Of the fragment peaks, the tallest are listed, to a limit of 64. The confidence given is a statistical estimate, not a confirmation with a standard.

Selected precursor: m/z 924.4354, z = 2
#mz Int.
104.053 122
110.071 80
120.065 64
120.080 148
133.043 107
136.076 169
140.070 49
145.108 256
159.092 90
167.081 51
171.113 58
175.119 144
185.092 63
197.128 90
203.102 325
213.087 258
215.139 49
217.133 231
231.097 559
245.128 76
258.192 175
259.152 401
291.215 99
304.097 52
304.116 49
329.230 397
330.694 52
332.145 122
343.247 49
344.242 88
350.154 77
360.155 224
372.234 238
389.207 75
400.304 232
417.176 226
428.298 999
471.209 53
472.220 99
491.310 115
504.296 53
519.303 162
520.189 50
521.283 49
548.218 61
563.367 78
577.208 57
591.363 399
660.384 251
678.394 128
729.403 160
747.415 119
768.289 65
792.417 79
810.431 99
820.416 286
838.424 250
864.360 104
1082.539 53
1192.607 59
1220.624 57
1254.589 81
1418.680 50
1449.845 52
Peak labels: 104.053 = M immonium, 120.065 = y1, 120.080 = F immonium, 133.043 = C(cam) immonium, 136.076 = Y immonium, 145.108 = cleaved tag, 171.113 = internal-AV, 197.128 = internal-IT-H2O, 215.139 = internal-IT, 217.133 = internal-PF-CO, 231.097 = y2-H2O, 245.128 = internal-PF, 258.192 = b1, 304.097 = internal-DGM, 329.230 = b2, 332.145 = y3-H2O, 350.154 = y3, 360.155 = internal-PFD, 400.304 = a3, 417.176 = internal-PFDG, 428.298 = b3, 548.218 = internal-PFDGM, 563.367 = a4, 591.363 = b4, 660.384 = b5-H2O, 678.394 = b5, 810.431 = a6, 820.416 = b6-H2O, 838.424 = b6, 1082.539 = b8, 1254.589 = b10
Candidate peptides:
1) [iTRAQ4plex]-IAVYSC[Carbamidomethyl]PFDGMITET - confident, 99%
Mods: an iTRAQ 4-plex tag on the N-terminus and carbamidomethylation on C6
Calculated mass: 1846.8603 Da
Share of listed intensity explained: 64%
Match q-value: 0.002

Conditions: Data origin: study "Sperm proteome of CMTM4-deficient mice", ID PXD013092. Biological source: Mus musculus. Sample details: material: sperm; itraq mix: Cmtm4 knockout and wild type. Enzyme used for proteolysis: trypsin. Measurements were performed with Q Exactive as the instrument.